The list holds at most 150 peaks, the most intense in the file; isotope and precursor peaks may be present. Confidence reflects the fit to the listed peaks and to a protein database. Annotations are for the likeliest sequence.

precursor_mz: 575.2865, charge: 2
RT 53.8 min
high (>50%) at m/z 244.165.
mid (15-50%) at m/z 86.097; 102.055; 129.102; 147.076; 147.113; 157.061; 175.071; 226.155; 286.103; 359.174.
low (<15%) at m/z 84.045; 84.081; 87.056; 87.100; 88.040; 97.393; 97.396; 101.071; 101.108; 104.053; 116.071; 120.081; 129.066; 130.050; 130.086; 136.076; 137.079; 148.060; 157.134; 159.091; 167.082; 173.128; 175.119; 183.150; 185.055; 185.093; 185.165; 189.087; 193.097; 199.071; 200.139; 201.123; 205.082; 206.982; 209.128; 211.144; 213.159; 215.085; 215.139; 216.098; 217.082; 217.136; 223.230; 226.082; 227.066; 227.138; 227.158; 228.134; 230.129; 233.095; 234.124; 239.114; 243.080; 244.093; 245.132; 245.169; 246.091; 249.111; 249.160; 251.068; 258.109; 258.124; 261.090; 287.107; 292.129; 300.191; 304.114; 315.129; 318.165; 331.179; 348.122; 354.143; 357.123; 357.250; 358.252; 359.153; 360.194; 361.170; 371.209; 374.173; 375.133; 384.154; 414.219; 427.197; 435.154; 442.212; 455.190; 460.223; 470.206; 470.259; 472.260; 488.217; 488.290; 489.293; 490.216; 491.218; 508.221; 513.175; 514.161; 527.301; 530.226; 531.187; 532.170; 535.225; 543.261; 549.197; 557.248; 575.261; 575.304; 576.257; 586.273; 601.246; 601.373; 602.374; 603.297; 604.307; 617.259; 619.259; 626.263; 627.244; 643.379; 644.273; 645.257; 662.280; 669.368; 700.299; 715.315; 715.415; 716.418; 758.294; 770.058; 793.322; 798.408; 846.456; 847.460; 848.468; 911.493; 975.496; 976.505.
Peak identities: 147.113: y1 | 244.165: y2 | 357.250: y3 | 488.290: y4 | 601.373: y5 | 715.415: y6 | 846.456: y7 | 975.496: y8 | 175.071: b2 | 304.114: b3 | 435.154: b4 | 549.197: b5 | 662.280: b6 | 793.322: b7 | 129.102: y1-H2O | 130.086: y1-NH3 | 226.155: y2-H2O | 227.138: y2-NH3 | 157.061: b2-H2O | 286.103: b3-H2O | 531.187: b5-H2O | 532.170: b5-NH3 | 644.273: b6-H2O | 645.257: b6-NH3 | 147.076: a2 | 183.150: int LP-CO | 189.087: int SE-CO | 199.071: int SE-H2O | 200.139: int NI-CO | 211.144: int LP | 217.082: int SE | 217.136: int IM-CO | 228.134: int NI | 233.095: int EM-CO | 243.080: int EM-H2O | 245.132: int IM | 246.091: int MN | 261.090: int EM | 348.122: int SEM | 357.123: int EMN-H2O | 359.174: int MNI | 375.133: int EMN | 472.260: int NIML | 488.217: int EMNI | 490.216: int MNIM | 84.045: immonium E-H2O | 84.081: immonium K-NH3 | 86.097: immonium L/I | 87.056: immonium N | 101.108: immonium K | 102.055: immonium E | 104.053: immonium M | 87.100: immonium L/I M+1 | 227.158: y2-H2O M+1 | 245.169: y2 M+1 | 287.107: b3-H2O M+1 | 358.252: y3 M+1 | 489.293: y4 M+1 | 491.218: int MNIM M+1 | 602.374: y5 M+1 | 716.418: y6 M+1 | 847.460: y7 M+1 | 848.468: y7 M+2 | 976.505: y8 M+1
Rank 1: SSEMNIMLPK
Confidence in the match: very high
Also possible: none
Molecular formula: C48H84N12O16S2
Theoretical neutral mass: 1148.5570 Da
Explained intensity: 76%
Bonds covered: 8 of 9
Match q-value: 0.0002
Protein match: Adenylyl cyclase-associated protein (PLOB_00029836, A0ABN8NUV2)
Taxon: Porites lobata
Precursor neutral mass: 1148.558 Da

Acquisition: Organism(s): Porites lobata. The peptides come from proteins digested with trypsin. MS/MS on Q Exactive, fragmentation by HCD.